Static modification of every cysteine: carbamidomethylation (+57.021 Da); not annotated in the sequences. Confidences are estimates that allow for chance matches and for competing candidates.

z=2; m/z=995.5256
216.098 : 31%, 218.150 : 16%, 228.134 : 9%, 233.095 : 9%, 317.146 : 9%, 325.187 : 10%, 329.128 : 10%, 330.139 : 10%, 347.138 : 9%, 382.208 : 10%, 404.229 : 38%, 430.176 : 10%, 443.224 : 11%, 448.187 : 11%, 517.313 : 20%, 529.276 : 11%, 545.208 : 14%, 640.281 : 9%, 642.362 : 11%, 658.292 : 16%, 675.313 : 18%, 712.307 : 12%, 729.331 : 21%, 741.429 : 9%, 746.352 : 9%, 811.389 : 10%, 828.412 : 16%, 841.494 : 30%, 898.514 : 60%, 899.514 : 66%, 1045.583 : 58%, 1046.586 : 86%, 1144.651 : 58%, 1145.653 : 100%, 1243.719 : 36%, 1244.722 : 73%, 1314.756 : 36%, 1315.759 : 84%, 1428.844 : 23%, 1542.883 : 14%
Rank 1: no peptide assigned
Neutral mass: 1989.037 Da

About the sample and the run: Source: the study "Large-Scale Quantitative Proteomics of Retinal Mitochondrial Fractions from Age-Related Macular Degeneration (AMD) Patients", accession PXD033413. Taxon: Homo sapiens. Experimental condition: material: retinal pigment epithelium, organelle-enriched fraction; clinical group: no AMD (Minnesota Grading System stage 1). The sample was digested using trypsin. Spectra were acquired on Orbitrap Fusion Lumos.